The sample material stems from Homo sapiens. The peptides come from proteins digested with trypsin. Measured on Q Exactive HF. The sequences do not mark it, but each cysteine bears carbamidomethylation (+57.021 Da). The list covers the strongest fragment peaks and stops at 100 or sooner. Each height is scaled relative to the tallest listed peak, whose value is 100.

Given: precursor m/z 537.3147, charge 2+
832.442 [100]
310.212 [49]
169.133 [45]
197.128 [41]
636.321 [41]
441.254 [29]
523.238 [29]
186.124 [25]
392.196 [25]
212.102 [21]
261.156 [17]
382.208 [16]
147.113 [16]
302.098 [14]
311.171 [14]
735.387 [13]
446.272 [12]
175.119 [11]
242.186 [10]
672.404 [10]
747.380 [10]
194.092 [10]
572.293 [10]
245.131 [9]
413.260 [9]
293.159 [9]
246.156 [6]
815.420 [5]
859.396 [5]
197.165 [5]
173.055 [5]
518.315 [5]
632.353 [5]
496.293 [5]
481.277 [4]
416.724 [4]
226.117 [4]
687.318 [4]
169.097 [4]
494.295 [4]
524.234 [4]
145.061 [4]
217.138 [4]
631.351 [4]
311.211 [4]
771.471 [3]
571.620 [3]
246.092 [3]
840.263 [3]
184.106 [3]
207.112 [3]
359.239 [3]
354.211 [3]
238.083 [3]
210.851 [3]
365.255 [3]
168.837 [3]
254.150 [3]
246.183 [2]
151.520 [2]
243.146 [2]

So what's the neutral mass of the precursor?
1072.615 Da [(m/z − 1.00728) × 2].

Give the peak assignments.
y1 (147.113) | b2 (242.186) | y2-H2O (243.146) | y2 (261.156) | PVL internal (310.212) | y3 (392.196) | y7^2+ (416.724) | PVLM internal (441.254) | y4 (523.238) | PVLMM internal (572.293) | y5 (636.321) | y6 (735.387) | y7-NH3 (815.420) | y7 (832.442)

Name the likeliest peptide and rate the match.
IKPVLMMNK
Estimated confidence: confident